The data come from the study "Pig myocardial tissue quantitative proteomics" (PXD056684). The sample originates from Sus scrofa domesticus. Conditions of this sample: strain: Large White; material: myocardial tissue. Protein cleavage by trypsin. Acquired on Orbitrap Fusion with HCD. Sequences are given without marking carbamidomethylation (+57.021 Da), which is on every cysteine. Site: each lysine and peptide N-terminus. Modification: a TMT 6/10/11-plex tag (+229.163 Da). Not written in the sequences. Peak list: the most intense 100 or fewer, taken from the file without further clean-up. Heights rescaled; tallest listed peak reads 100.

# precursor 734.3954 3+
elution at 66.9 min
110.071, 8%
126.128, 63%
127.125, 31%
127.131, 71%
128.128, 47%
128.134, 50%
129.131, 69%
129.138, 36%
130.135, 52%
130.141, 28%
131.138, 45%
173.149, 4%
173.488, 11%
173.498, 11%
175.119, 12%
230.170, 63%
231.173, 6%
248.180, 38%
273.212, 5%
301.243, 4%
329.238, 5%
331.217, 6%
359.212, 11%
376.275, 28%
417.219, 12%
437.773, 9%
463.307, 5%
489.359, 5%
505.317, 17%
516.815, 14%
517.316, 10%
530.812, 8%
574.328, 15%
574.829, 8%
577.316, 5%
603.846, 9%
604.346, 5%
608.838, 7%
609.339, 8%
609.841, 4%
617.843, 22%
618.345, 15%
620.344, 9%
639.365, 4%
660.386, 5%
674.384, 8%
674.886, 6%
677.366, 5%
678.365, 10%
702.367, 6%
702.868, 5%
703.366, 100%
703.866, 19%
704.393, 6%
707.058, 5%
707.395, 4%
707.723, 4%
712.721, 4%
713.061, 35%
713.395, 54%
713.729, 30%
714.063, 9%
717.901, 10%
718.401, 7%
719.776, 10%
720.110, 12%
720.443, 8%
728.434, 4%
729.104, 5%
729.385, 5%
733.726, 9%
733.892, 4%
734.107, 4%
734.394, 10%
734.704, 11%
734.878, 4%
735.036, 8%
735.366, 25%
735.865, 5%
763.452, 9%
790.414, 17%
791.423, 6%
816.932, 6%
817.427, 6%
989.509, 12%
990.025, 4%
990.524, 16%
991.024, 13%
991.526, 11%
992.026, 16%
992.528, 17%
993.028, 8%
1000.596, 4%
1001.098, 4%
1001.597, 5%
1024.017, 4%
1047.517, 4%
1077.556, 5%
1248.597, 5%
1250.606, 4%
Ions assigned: y1 376.28, y2 505.32, y3 620.34, b1 359.21, b4²⁺ 437.77, b5²⁺ 530.81, b6²⁺ 574.33, b7²⁺ 617.84, b8²⁺ 674.38, b9²⁺ 717.90, y5-CH4SO 790.41, y7-CH4SO 990.52, y8-CH4SO 1077.56, b7-H2O²⁺ 608.84, a1 331.22, p-CH4SO³⁺ 713.06, p³⁺ 734.39, whole tag 230.17, reporter ion 126.13, reporter ion 127.13, reporter ion 127.13, reporter ion 128.13, reporter ion 128.13, reporter ion 129.13, reporter ion 129.14, reporter ion 130.14, reporter ion 130.14, reporter ion 131.14, whole tag+i 231.17, b6²⁺+i 574.83, b7-H2O²⁺+i 609.34, b7-H2O²⁺+2i 609.84, b7²⁺+i 618.35, b8²⁺+i 674.89, p-CH4SO³⁺+i 713.40, p-CH4SO³⁺+2i 713.73, p-CH4SO³⁺+3i 714.06, b9²⁺+i 718.40, y5-CH4SO+i 791.42, y7-CH4SO+i 991.53
Peptide matches:
#1 EKASWSSLSM[+15.9949]DEK, confident, 98%
Modified residues: oxidation on M10
Formula: C87[13C]12H160N19[15N]3O31S
Monoisotopic mass: 2200.1654 Da
Mass error: -0.5 ppm
Share of listed intensity explained: 62%
Bonds covered: 10 of 12
Stretches of unproven order: K2-S4